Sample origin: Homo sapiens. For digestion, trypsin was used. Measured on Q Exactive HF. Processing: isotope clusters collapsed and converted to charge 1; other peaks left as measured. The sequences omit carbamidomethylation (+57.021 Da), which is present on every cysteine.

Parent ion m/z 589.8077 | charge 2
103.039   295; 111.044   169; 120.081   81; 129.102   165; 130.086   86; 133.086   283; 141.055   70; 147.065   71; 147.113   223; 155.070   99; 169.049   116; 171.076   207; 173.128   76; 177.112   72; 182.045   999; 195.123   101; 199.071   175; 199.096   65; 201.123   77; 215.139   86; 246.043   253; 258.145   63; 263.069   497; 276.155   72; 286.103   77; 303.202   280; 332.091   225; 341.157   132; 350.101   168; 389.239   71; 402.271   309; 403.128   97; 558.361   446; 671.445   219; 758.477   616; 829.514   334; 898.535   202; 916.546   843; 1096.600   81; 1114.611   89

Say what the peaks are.
916.546 = y10, 758.477 = y8, 263.069 = b2, 558.361 = y6, 829.514 = y9, 402.271 = y4, 303.202 = y3, 332.091 = b3-H2O, 147.113 = y1, 671.445 = y7, 898.535 = y10-H2O, 199.071 = b2-CH4SO, 350.101 = b3, 129.102 = y1-H2O, 403.128 = b4-H2O, 130.086 = y1-NH3, 286.103 = b3-CH4SO, 201.123 = internal SI, 173.128 = internal SI-CO, 258.145 = internal SIG

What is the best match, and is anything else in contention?
DM(+15.99)SASIGVVGVK (confident, 99%)